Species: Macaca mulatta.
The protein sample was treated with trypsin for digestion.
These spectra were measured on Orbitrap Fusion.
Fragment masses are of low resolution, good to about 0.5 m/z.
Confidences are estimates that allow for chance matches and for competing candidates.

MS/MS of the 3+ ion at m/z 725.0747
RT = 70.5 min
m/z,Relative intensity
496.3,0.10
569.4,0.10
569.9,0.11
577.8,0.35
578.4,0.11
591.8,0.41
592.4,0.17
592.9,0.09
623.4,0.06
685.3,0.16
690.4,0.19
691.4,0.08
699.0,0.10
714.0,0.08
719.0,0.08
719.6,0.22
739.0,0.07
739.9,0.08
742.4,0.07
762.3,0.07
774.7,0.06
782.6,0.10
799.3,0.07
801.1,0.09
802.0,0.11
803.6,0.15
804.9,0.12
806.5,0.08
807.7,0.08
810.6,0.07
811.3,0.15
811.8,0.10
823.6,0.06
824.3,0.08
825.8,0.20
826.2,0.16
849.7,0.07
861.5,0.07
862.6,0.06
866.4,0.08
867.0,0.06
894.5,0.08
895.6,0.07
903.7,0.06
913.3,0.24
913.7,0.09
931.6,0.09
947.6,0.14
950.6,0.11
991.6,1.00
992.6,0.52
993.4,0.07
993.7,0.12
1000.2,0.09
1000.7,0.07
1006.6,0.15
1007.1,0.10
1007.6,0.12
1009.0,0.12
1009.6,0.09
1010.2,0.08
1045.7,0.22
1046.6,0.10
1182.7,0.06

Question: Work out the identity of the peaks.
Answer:
| m/z | ion |
|---|---|
| 623.4 | y5+ |
| 894.5 | y8+ |
| 991.6 | y9+ |
| 496.3 | y9++ |
| 742.4 | y13++ |
| 799.3 | y14++ |
| 690.4 | b4+ |
| 803.6 | b5+ |
| 931.6 | b6+ |
| 1045.7 | b7+ |
| 1182.7 | b8+ |
| 591.8 | b8++ |
| 950.6 | b15++ |
| 1000.2 | b16++ |
| 810.6 | b13-H2O++ |
| 691.4 | b4+ M+1 |
| 992.6 | y9+ M+1 |
| 1046.6 | b7+ M+1 |

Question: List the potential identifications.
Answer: [+304.2071]-TLGNIQNHPGLTSYVVR
Confidence: 0.99